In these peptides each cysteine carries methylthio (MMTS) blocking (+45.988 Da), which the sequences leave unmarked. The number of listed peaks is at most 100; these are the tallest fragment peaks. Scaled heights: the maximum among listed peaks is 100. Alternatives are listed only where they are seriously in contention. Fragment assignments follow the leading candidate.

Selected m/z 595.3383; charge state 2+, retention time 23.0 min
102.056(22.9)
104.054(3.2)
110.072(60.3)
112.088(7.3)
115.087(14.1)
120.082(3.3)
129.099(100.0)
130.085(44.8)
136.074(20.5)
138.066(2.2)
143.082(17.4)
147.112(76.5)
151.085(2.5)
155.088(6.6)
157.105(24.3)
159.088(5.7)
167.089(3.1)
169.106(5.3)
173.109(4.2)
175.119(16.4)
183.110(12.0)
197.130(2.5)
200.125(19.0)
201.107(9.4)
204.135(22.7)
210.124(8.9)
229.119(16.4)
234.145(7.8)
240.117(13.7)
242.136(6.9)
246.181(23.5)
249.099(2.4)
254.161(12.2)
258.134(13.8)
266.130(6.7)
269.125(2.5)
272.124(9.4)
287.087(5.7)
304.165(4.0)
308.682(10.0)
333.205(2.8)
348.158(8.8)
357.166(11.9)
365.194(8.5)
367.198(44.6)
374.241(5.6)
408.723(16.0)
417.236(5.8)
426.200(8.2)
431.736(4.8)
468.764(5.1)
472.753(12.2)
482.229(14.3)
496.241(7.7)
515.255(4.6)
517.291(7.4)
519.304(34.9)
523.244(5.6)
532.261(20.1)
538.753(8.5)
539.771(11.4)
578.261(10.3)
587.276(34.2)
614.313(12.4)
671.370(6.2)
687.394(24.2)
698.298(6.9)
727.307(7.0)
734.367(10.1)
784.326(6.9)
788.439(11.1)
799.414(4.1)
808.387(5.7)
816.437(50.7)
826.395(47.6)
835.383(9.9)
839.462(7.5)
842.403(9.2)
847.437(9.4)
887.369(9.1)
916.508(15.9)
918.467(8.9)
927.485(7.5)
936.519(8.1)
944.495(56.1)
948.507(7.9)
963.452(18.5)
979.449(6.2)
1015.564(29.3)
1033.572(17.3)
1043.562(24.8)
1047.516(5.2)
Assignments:
- 147.112: y1
- 246.181: y2
- 374.241: y3
- 671.370: y6
- 839.462: y8
- 936.519: y9
- 468.764: y9²⁺
- 1033.572: y10
- 517.291: y10²⁺
- 254.161: b2
- 519.304: b5
- 308.682: b6²⁺
- 687.394: b7
- 816.437: b8
- 408.723: b8²⁺
- 944.495: b9
- 472.753: b9²⁺
- 1043.562: b10
- 130.085: y1-NH3
- 1015.564: y10-H2O
- 333.205: b3-H2O
- 799.414: b8-NH3
- 788.439: a8
- 426.200: int(PAEQ)
- 102.056: imm. E
- 112.088: imm. R-NH3
Plausible peptides:
  RPPPAPAEQVK, almost certain
Chemical formula: C53H88N16O15; Precursor mass error: +0.5 ppm; Bond coverage: 9 of 10; Species: Gallus gallus; Neutral mass: 1188.662 Da

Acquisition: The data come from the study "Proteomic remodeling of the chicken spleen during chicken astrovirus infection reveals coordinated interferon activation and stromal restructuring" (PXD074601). The analysed material came from Gallus gallus. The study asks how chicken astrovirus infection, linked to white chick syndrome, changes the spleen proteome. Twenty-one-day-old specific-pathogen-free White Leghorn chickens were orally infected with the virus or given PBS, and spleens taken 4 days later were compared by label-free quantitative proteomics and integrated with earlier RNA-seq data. Sample conditions: strain: specific-pathogen-free White Leghorn; material: spleen; time: 4 days post-infection. Proteolytic enzyme: trypsin. Run on Q Exactive.